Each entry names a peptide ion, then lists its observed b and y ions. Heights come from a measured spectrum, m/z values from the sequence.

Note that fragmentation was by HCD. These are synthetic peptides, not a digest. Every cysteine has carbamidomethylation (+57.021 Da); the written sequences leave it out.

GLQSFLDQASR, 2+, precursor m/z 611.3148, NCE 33
BEGIN PEAKS
171.113|22% <b2>
175.119|11% <y1>
262.151|13% <y2>
299.171|14% <b3>
333.188|16% <y3>
386.203|6% <b4>
461.247|49% <y4>
533.272|1% <b5>
576.274|60% <y5>
689.358|69% <y6>
836.426|49% <y7>
923.458|100% <y8>
1051.517|15% <y9>
END PEAKS

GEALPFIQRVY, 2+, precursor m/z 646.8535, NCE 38
BEGIN PEAKS
182.081|2% <y1>
187.071|100% <b2>
258.108|87% <b3>
371.193|1% <b4>
437.251|5% <y3>
461.761|6% <y7^2+>
565.309|9% <y4>
678.393|11% <y5>
825.462|10% <y6>
922.515|52% <y7>
1035.599|1% <y8>
1106.636|1% <y9>
END PEAKS

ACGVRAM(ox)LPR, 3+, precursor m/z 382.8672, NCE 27
BEGIN PEAKS
175.119|2% <y1>
232.075|6% <b2>
272.172|4% <y2>
380.218|4% <y6^2+>
429.753|5% <y7^2+>
458.263|100% <y8^2+>
538.279|37% <y9^2+>
603.328|3% <y5>
END PEAKS

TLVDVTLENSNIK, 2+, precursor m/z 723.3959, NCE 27
BEGIN PEAKS
147.113|6% <y1>
215.139|100% <b2>
260.197|3% <y2>
314.207|16% <b3>
374.240|4% <y3>
429.234|33% <b4>
461.272|7% <y4>
509.282|2% <y9^2+>
528.303|12% <b5>
575.315|17% <y5>
616.330|5% <y11^2+>
629.350|4% <b6>
704.357|36% <y6>
742.435|1% <b7>
817.441|35% <y7>
871.477|2% <b8>
918.489|86% <y8>
1017.557|23% <y9>
1132.584|62% <y10>
1231.653|50% <y11>
END PEAKS

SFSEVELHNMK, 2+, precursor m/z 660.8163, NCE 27
BEGIN PEAKS
147.113|8% <y1>
235.108|54% <b2>
278.153|9% <y2>
322.140|17% <b3>
392.196|25% <y3>
435.729|9% <y7^2+>
451.182|16% <b4>
500.250|6% <y8^2+>
522.243|7% <b9^2+>
529.255|35% <y4>
543.766|86% <y9^2+>
550.251|7% <b5>
617.300|18% <y10^2+>
642.339|32% <y5>
679.293|5% <b6>
771.382|64% <y6>
792.377|3% <b7>
870.450|54% <y7>
929.436|8% <b8>
999.493|27% <y8>
1043.479|6% <b9>
1086.525|100% <y9>
1174.520|8% <b10>
END PEAKS

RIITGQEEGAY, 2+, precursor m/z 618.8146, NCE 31
BEGIN PEAKS
182.081|100% <y1>
253.118|19% <y2>
383.277|44% <b3>
399.727|14% <b7^2+>
484.324|30% <b4>
492.759|8% <b9^2+>
541.346|15% <b5>
669.404|56% <b6>
798.447|58% <b7>
927.489|27% <b8>
984.511|88% <b9>
1055.548|67% <b10>
END PEAKS

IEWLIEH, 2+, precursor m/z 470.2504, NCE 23
BEGIN PEAKS
156.077|6% <y1>
243.134|54% <b2>
285.119|7% <y2>
349.187|7% <y5^2+>
398.203|12% <y3>
413.708|1% <y6^2+>
429.213|6% <b3>
511.287|15% <y4>
542.297|6% <b4>
697.367|100% <y5>
826.409|24% <y6>
END PEAKS

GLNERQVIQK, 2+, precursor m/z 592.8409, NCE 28
BEGIN PEAKS
147.113|24% <y1>
171.113|4% <b2>
275.171|27% <y2>
285.156|3% <b3>
349.683|3% <b6^2+>
386.245|2% <y6^2+>
388.255|14% <y3>
399.217|10% <b7^2+>
414.198|2% <b4>
450.767|1% <y7^2+>
455.759|5% <b8^2+>
487.324|2% <y4>
507.788|11% <y8^2+>
519.788|5% <b9^2+>
564.330|3% <y9^2+>
570.299|5% <b5>
615.382|1% <y5>
698.358|10% <b6>
771.484|4% <y6>
797.426|45% <b7>
900.526|3% <y7>
910.510|100% <b8>
1014.569|7% <y8>
1038.569|44% <b9>
END PEAKS

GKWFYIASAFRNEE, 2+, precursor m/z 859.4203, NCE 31
BEGIN PEAKS
148.060|2% <y1>
186.124|54% <b2>
372.203|49% <b3>
519.271|30% <b4>
547.247|10% <y4>
682.335|19% <b5>
694.315|15% <y5>
721.372|2% <b12^2+>
765.353|17% <y6>
785.894|5% <b13^2+>
795.419|13% <b6>
830.910|2% <y13^2+>
852.385|55% <y7>
866.456|8% <b7>
923.422|100% <y8>
953.488|1% <b8>
1024.525|2% <b9>
1036.506|73% <y9>
1171.594|2% <b10>
1199.569|81% <y10>
1327.695|2% <b11>
1346.638|58% <y11>
1532.717|25% <y12>
END PEAKS

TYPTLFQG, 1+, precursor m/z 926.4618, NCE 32
BEGIN PEAKS
204.098|35% <y2>
265.118|41% <b2>
351.166|39% <y3>
362.171|7% <b3>
463.219|10% <b4>
464.250|10% <y4>
576.303|17% <b5>
662.351|100% <y6>
723.371|12% <b6>
825.414|4% <y7>
END PEAKS

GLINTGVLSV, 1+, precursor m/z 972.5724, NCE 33
BEGIN PEAKS
171.113|47% <b2>
205.118|44% <y2>
284.197|100% <b3>
318.202|44% <y3>
398.240|31% <b4>
417.271|3% <y4>
474.292|6% <y5>
499.287|58% <b5>
556.309|61% <b6>
575.340|19% <y6>
655.377|81% <b7>
689.383|11% <y7>
768.461|14% <b8>
855.493|6% <b9>
END PEAKS

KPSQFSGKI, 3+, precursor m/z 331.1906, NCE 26
BEGIN PEAKS
132.102|10% <y1>
226.155|74% <b2>
260.197|26% <y2>
313.187|19% <b3>
317.218|43% <y3>
404.250|100% <y4>
441.246|36% <b4>
551.319|16% <y5>
588.314|13% <b5>
863.462|6% <y8>
END PEAKS